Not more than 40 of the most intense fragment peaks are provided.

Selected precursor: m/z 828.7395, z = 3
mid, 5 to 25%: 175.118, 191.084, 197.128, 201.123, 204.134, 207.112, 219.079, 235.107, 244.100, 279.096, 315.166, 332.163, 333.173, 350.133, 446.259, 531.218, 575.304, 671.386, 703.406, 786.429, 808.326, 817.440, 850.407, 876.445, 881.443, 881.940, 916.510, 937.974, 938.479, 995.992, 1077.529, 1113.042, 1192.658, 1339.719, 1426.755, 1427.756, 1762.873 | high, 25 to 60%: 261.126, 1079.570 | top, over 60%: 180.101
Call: IM(ox)AYDLGDYSFLYVNKELEGK
Posterior probability: 0.99
PTMs: oxidation on M2 | Chemical formula: C114H170N24O36S | Bond coverage: 15 of 20 | Organism: Moorella thermoacetica | Order taken from the database: I1-M2, Y4-D5, G7-Y9, G20-K21
Marked peaks:
204.134  y2
333.173  y3
446.259  y4
575.304  y5
703.406  y6
817.440  y7
916.510  y8
1079.570  y9
1192.658  y10
1339.719  y11
1426.755  y12
881.443  y15²⁺
937.974  y16²⁺
261.126  b2
332.163  b3
315.166  y3-H2O
197.128  b2-CH4SO
191.084  int. M(ox)A-CO
207.112  int. AY-CO
219.079  int. M(ox)A
235.107  int. AY
279.096  int. YD
350.133  int. AYD
881.940  y15²⁺ isotope
938.479  y16²⁺ isotope
1427.756  y12 isotope

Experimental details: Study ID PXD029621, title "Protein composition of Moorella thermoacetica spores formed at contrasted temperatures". Organism: Moorella thermoacetica ATCC 39073. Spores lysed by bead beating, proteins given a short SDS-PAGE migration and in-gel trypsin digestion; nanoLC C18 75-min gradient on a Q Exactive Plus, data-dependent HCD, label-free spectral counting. Recorded for this sample: strain: ATCC 39073; material: spores; treatment: sporulation at 55 °C; medium: meat liver agar; extract: total spore protein extract. Digestion was done with trypsin. Instrument: Exactive Plus; fragmentation: HCD.